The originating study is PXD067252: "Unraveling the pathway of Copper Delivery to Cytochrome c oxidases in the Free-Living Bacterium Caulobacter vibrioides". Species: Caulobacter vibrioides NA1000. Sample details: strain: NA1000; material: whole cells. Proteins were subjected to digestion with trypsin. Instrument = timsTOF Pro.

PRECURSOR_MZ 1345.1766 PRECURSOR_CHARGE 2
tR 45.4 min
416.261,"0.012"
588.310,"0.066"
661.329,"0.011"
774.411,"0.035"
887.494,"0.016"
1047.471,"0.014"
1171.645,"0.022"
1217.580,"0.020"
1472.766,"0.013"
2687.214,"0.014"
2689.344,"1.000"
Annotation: {"prec": 2689.344, "y6": 588.310, "y8": 774.411, "y12": 1171.645, "b12": 1217.580, "y9": 887.494, "b10": 1047.471, "y15": 1472.766, "y4": 416.261, "b6": 661.329}
Rank 1: SQIANFGEEAAVSDVGQVLSVGDGIAR
How sure: 0.90
Close rivals: none close
Formula: C114H185N33O42
Precursor mass error: +1.2 ppm
Intensity explained: 99%
Backbone bonds with an ion: 8 of 26
From protein: ATP synthase subunit alpha (atpA, B8H5I2)
Residues: 14-40
Observed mass: 2688.339 Da
Order taken from the database: S1-F6, G7-A10, A11-V12, S13-V15, G16-V18, S20-V21, G22-D23, G24-R27